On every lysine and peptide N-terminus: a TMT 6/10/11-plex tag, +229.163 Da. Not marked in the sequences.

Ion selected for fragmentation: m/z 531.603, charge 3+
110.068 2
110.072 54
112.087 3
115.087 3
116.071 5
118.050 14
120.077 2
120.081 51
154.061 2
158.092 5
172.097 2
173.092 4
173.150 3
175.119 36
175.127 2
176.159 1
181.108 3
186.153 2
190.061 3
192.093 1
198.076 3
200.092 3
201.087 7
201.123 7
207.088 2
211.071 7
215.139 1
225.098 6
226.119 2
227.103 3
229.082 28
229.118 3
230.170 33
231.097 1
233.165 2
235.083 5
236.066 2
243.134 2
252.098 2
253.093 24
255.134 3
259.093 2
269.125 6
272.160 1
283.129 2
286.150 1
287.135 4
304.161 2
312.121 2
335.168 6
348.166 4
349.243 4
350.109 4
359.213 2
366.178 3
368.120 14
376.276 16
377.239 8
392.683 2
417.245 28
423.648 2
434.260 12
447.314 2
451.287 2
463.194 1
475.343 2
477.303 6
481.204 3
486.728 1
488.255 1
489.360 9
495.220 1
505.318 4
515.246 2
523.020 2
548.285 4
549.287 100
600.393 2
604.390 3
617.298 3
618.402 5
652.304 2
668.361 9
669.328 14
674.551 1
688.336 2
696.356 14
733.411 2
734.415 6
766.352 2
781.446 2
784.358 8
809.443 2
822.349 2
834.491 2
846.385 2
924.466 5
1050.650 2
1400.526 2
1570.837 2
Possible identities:
1. FGDFIDHDIER, probability 99%
Formula: C69[13C]4H106N17[15N]O22 | From protein: Annexin (KIW84_070014, A0A9D4VGM5) | Location: 128-138 | Species: Pisum sativum | Precursor neutral mass: 1591.787 Da
Peak assignments: 175.119 is y1+; 304.161 is y2+; 417.245 is y3+; 669.328 is y5+; 335.168 is y5++; 784.358 is y6+; 392.683 is y6++; 377.239 is b1+; 434.260 is b2+; 549.287 is b3+; 696.356 is b4+; 809.443 is b5+; 924.466 is b6+; 158.092 is y1-NH3+; 286.150 is y2-H2O+; 287.135 is y2-NH3+; 515.246 is y4-NH3+; 652.304 is y5-NH3+; 766.352 is y6-H2O+; 349.243 is a1+; 668.361 is a4+; 781.446 is a5+; 201.123 is internal ID-CO; 215.139 is internal IE-CO; 225.098 is internal DH-CO; 229.118 is internal ID; 243.134 is internal IE; 253.093 is internal DH; 366.178 is internal IDH; 368.120 is internal DHD; 481.204 is internal IDHD; 495.220 is internal HDIE; 110.072 is H immonium; 112.087 is R-NH3 immonium; 120.081 is F immonium; 230.170 is whole tag

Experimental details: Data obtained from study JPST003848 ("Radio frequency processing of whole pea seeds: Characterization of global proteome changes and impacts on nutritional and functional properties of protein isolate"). The sample comes from Lathyrus oleraceus subsp. oleraceus. Conditions of this sample: material: seed protein isolate. Cleaved with trypsin. Measured on Q Exactive (HCD).